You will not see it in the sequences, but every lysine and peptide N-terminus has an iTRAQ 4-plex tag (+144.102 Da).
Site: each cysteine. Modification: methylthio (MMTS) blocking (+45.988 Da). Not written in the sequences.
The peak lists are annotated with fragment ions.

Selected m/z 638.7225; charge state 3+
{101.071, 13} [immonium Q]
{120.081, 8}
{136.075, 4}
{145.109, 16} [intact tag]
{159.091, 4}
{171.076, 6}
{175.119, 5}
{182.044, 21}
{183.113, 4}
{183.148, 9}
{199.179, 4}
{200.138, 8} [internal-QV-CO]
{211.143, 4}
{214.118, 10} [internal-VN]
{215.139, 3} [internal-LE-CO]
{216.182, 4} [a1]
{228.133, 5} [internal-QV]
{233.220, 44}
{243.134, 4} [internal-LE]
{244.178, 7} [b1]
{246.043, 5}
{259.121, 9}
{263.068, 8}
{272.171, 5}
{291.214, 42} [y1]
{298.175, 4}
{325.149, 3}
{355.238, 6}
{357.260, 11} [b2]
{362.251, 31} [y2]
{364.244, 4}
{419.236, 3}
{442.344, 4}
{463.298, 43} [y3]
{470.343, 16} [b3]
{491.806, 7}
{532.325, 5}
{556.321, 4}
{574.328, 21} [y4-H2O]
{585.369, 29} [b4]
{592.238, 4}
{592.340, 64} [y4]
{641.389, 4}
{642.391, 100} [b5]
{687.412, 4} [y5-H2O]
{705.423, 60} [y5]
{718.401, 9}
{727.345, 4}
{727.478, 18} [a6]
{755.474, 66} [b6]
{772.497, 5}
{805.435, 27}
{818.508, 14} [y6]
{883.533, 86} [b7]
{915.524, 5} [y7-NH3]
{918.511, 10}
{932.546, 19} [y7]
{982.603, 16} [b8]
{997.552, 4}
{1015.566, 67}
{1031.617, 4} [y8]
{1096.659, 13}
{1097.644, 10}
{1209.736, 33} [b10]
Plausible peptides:
#1 VLLDGIQVNLLETAK [99%]
Modifications: only the fixed ones | Mass error: +0.8 ppm | Intensity explained: 69% | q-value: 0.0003

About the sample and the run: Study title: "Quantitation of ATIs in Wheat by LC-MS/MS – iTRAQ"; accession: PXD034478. Species listed for the study: Triticum aestivum and Triticum turgidum subsp. durum. Sample conditions: material: wholemeal flour (grain); extract: total extractable protein (50% 1-propanol, Tris-HCl, DTT), tryptic peptides; itraq mix: control cultivar (114, 116) and ATI-silenced line (115, 117). The sample was digested using trypsin. MS used: Q Exactive HF.